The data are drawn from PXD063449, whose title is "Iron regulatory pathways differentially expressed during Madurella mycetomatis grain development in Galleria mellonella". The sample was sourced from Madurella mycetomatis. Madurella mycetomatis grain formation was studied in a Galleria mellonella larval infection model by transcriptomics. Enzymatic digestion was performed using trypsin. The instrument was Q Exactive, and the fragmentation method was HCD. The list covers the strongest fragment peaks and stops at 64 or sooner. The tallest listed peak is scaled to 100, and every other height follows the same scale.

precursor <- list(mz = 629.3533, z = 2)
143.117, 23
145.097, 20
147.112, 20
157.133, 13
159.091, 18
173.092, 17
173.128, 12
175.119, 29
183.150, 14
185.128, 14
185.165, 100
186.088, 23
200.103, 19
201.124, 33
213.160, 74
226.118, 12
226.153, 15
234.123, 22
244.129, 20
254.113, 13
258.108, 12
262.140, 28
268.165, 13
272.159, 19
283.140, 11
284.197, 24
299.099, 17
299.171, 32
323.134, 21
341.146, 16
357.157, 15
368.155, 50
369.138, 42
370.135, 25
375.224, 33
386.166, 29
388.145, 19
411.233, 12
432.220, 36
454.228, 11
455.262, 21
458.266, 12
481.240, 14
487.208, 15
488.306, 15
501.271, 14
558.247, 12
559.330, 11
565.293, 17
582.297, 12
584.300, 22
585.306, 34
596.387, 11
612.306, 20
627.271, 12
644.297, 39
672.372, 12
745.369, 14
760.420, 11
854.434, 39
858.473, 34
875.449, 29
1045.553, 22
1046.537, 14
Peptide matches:
1. VLAVDNSAIIDK, probability 0.99
Bonds covered: 8 of 11; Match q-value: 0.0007; Order not fixed by the main ion series: V1-L2, N6-A8
Fragment assignments:
147.112,y1
262.140,y2
375.224,y3
488.306,y4
760.420,y7
875.449,y8
1045.553,y10
213.160,b2
284.197,b3
244.129,y2-H2O
185.165,a2
272.159,int. SAI
388.145,int. DNSA